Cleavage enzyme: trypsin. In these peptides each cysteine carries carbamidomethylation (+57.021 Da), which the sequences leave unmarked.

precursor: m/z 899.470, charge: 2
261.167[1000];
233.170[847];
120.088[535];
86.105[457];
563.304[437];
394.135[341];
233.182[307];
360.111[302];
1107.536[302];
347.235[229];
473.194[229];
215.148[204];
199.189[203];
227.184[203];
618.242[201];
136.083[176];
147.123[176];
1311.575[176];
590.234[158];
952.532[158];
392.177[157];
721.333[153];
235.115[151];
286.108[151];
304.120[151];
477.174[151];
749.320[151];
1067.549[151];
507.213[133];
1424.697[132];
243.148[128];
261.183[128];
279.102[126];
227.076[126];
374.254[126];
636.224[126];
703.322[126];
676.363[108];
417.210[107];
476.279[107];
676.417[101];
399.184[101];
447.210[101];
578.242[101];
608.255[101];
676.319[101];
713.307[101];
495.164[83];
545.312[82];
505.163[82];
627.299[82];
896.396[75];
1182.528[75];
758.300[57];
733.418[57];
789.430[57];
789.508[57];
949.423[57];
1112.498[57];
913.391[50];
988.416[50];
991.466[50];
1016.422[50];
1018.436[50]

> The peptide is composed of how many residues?
Residues: 15.

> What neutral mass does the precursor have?
The expression (m/z − 1.00728) × 2 evaluates to 1796.925 Da.

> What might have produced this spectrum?
IFLLEDDYLLSESIK
Match confidence: 99%

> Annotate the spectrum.
| m/z | ion |
|---|---|
| 261.167 | b2 |
| 233.170 | a2 |
| 563.304 | y5 |
| 347.235 | y3 |
| 473.194 | int LEDD |
| 952.532 | y8 |
| 392.177 | int DYL |
| 1067.549 | y9 |
| 507.213 | int DDYL |
| 1424.697 | y12 |
| 243.148 | b2-H2O |
| 374.254 | b3 |
| 676.363 | y6 |
| 476.279 | y4 |
| 545.312 | y5-H2O |
| 991.466 | b8-H2O |

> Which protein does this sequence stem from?
Two-component regulator (BCM300_01308, A0A238GWL7, Helicobacter pylori), residues 5 to 19 (not unique: other genes encoding it, 17).